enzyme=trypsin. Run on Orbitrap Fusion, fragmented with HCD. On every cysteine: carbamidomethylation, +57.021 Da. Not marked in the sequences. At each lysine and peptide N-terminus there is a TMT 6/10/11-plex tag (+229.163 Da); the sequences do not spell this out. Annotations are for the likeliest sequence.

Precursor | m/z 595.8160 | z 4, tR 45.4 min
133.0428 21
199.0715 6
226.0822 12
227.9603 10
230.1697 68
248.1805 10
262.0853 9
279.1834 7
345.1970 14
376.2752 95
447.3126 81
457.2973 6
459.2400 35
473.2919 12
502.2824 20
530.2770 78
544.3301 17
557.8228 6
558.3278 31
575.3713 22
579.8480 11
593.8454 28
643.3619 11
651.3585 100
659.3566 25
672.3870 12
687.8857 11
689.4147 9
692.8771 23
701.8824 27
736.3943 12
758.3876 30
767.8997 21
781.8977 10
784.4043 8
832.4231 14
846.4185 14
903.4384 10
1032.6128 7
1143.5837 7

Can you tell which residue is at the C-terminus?
Lysine, i.e. K.

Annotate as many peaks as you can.
133.0428 [imm. C(cam)], 230.1697 [intact tag], 262.0853 [int. TC], 345.1970 [b1], 376.2752 [y1], 447.3126 [y2], 459.2400 [b2], 473.2919 [int. DK], 502.2824 [a3], 530.2770 [b3], 544.3301 [int. DKA], 558.3278 [b6++], 575.3713 [y3], 593.8454 [b7++], 643.3619 [b4], 651.3585 [b8++], 659.3566 [int. DKAD], 672.3870 [y4-NH3], 689.4147 [y4], 692.8771 [b9-H2O++], 701.8824 [b9++], 758.3876 [b5], 781.8977 [b10++], 846.4185 [b11++], 903.4384 [b12++]

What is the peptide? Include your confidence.
* DNAIDKADTCENQAK	confident, 99%

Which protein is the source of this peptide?
Tropomyosin-2 (Tm2, P09491), residues 16 to 30.

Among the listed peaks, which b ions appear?
b1, b2, b3, b4, b5, b6, b7, b8, b9, b10, b11 and b12.